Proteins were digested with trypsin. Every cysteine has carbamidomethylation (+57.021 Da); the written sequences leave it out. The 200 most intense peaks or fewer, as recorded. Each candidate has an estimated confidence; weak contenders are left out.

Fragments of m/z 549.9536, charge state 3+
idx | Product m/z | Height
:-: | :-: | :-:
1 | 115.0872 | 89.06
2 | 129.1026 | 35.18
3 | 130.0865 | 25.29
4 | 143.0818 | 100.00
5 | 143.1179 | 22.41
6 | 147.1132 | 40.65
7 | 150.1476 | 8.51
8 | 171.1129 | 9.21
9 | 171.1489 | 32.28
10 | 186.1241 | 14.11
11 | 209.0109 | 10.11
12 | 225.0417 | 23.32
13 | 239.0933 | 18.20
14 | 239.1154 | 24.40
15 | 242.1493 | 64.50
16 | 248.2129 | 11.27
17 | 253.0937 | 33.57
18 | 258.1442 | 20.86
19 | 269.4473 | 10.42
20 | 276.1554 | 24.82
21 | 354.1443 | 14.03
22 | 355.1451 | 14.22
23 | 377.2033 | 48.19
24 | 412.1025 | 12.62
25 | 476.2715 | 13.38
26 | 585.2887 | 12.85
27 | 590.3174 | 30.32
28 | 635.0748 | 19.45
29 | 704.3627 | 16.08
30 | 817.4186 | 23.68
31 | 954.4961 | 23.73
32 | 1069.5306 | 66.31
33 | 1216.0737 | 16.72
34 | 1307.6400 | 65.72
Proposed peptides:
1) AAVVTHDHQVNVTEK (very strong, 99%)
Mods: none; Molecular formula: C70H114N22O24; Precursor error: +0.8 ppm; Matched intensity: 76%; Backbone bonds with an ion: 10 of 14; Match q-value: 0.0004; Residues whose order the peaks leave open: T5-H6, H8-V10
Assignments: y1+ +K 147.1132, y2+ +E 276.1554, y3+ +T 377.2033, y4+ +V 476.2715, y5+ +N 590.3174, y8+ +HQV 954.4961, y9+ +D 1069.5306, y11+ +TH 1307.6400, b2+ +AA 143.0818, b3+ +V 242.1493, y1-H2O+ 129.1026, y1-NH3+ 130.0865, y2-H2O+ 258.1442, a2+ 115.0872, int. AV-CO 143.1179, int. AV 171.1129, int. TH 239.1154, int. HD 253.0937, int. THD 354.1443